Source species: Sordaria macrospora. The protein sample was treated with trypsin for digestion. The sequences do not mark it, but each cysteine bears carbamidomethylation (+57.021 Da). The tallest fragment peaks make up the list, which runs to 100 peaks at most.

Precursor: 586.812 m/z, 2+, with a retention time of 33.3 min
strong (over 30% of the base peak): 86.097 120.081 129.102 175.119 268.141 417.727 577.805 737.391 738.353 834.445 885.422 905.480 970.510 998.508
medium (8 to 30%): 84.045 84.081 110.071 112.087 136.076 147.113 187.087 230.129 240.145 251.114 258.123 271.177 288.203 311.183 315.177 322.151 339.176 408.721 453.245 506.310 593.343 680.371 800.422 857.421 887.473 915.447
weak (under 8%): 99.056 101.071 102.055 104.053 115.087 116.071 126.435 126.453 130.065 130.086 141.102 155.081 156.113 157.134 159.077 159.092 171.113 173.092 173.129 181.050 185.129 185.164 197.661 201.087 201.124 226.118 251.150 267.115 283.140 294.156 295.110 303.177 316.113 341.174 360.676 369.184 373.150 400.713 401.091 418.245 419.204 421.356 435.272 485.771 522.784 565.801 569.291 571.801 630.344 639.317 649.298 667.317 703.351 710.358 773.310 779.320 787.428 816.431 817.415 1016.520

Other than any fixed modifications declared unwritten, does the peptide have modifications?
Yes. Reportable: cyclisation to pyroglutamate on the N-terminus.

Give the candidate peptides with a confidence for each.
[Gln->pyro-Glu]-QRAPGSSAFLR
Reliability: 99%

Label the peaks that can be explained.
84.045 [a1]; 86.097 [immonium L/I]; 101.071 [immonium Q]; 112.087 [immonium R-NH3]; 120.081 [immonium F]; 155.081 [internal-PG]; 159.077 [internal-SA]; 175.119 [y1]; 226.118 [internal-APG]; 240.145 [a2]; 251.114 [b2-NH3]; 268.141 [b2]; 271.177 [y2-NH3]; 288.203 [y2]; 311.183 [a3]; 322.151 [b3-NH3]; 339.176 [b3]; 360.676 [b8-H2O²⁺]; 408.721 [y8-H2O²⁺]; 417.727 [y8²⁺]; 418.245 [y3-NH3]; 419.204 [b4-NH3]; 435.272 [y3]; 453.245 [y9²⁺]; 506.310 [y4]; 522.784 [y10-NH3²⁺]; 577.805 [parent-H2O²⁺]; 593.343 [y5]; 639.317 [a7]; 649.298 [b7-H2O]; 667.317 [b7]; 680.371 [y6]; 710.358 [a8]; 737.391 [y7]; 738.353 [b8]; 816.431 [y8-H2O]; 817.415 [y8-NH3]; 834.445 [y8]; 857.421 [a9]; 885.422 [b9]; 887.473 [y9-H2O]; 905.480 [y9]; 970.510 [a10]; 998.508 [b10]

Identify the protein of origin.
UBA domain-containing protein (SMACR_07551, A0A8S8ZZB0), residues 218 to 228.